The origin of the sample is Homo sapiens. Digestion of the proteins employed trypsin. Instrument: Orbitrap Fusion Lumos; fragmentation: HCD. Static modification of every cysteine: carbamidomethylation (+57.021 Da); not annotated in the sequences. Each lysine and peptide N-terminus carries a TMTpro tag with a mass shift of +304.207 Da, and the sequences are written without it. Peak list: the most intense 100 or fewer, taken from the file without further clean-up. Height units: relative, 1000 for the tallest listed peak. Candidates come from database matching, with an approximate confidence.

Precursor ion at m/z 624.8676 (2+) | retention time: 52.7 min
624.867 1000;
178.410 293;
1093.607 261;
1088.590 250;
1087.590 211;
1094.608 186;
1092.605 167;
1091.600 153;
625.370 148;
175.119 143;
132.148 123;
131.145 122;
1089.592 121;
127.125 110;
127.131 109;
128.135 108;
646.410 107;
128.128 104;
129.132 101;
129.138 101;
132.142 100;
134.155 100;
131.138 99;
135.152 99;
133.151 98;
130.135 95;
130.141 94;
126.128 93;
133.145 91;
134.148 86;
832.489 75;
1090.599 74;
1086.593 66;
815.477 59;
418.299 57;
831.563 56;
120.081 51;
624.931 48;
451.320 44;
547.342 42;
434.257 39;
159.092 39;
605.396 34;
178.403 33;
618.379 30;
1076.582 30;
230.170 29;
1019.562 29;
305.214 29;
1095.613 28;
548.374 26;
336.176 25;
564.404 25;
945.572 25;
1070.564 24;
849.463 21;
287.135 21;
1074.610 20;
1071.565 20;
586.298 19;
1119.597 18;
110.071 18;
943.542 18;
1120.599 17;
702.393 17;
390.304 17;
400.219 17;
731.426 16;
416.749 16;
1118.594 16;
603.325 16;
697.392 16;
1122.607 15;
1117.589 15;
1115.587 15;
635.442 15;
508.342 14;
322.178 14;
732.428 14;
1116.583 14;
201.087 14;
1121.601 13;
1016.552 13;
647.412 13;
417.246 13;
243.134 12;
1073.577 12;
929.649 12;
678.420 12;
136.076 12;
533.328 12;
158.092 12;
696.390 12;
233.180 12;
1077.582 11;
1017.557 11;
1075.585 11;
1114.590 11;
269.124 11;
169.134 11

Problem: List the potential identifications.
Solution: EIVWLER, 95%

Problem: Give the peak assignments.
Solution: 175.119 = y1 +R, 603.325 = y4 +WLE, 702.393 = y5 +V, 815.477 = y6 +I, 434.257 = b1 +E, 547.342 = b2 +I, 646.410 = b3 +V, 832.489 = b4 +W, 945.572 = b5 +L, 1074.610 = b6 +E, 158.092 = y1-NH3, 287.135 = y2-NH3, 400.219 = y3-NH3, 586.298 = y4-NH3, 624.867 = prec++, 159.092 = immonium W, 305.214 = tag ion, 126.128 = tag reporter, 127.125 = tag reporter, 127.131 = tag reporter, 128.128 = tag reporter, 128.135 = tag reporter, 129.132 = tag reporter, 129.138 = tag reporter, 130.135 = tag reporter, 130.141 = tag reporter, 131.138 = tag reporter, 131.145 = tag reporter, 132.142 = tag reporter, 132.148 = tag reporter, 133.145 = tag reporter, 133.151 = tag reporter, 134.148 = tag reporter, 134.155 = tag reporter, 135.152 = tag reporter, 625.370 = prec++ 13C, 647.412 = b3 13C

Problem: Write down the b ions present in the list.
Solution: b1, b2, b3, b4, b5 and b6.